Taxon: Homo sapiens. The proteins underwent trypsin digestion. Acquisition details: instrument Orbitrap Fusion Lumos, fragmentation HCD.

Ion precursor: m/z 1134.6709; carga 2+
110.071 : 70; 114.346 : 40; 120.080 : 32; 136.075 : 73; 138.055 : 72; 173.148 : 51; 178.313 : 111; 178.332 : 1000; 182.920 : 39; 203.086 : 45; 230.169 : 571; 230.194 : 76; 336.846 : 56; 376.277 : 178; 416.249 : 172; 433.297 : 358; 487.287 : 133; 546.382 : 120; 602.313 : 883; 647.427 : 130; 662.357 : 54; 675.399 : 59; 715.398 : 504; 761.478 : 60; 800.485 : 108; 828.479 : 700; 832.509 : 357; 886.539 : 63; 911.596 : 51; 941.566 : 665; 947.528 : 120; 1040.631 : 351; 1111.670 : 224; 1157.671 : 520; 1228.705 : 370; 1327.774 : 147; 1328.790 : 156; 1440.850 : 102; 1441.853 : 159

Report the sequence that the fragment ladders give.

Neutral precursor mass: 2267.327 Da, from m/z 1134.6709 at charge 2+.

y-ion series, C-terminus onward, starting at 19.018 (water plus a proton):
y1 376.277: +357.259 = K(+229.16)
y2 433.297: +57.020 = G
y3 546.382: +113.085 = L/I
y4 647.427: +101.045 = T
y5 761.478: +114.051 = N
y6 832.509: +71.031 = A
y7 947.528: +115.019 = D
y9 1157.671: +210.143 = a gap that could be L/I + P
y10 1228.705: +71.034 = A
y11 1327.774: +99.069 = V
y12 1440.850: +113.076 = L/I
The last y ion falls 827.48 short of MH+, which corresponds to residues left unassigned

We read the b series from the N-terminus, starting from a proton (1.007):
b1 416.249: +415.242 = W with the terminal +229.16
b2 487.287: +71.038 = A
b3 602.313: +115.026 = D
b4 715.398: +113.085 = L/I
b5 828.479: +113.081 = L/I
b6 941.566: +113.087 = L/I
b7 1040.631: +99.065 = V
b8 1111.670: +71.039 = A

That gives [TMT6plex]-WADLLLVA(210.143 Da)DANTLGK[TMT6plex]; these steps do not settle the rest. Leu and Ile weigh the same, so both are written L.

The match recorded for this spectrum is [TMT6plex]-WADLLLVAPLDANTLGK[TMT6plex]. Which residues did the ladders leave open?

The gap of 210.143 is PL, calculated 210.137.
Calculated mass 2267.329 Da; observed 2267.327 Da.

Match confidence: 99%
Annotation:
- 230.169: tag ion
- 376.277: y1+
- 416.249: b1+
- 433.297: y2+
- 487.287: b2+
- 546.382: y3+
- 602.313: b3+
- 647.427: y4+
- 715.398: b4+
- 761.478: y5+
- 800.485: a5+
- 828.479: b5+
- 832.509: y6+
- 941.566: b6+
- 947.528: y7+
- 1040.631: b7+
- 1111.670: b8+
- 1157.671: y9+
- 1228.705: y10+
- 1327.774: y11+
- 1440.850: y12+
- 1441.853: y12+ iso1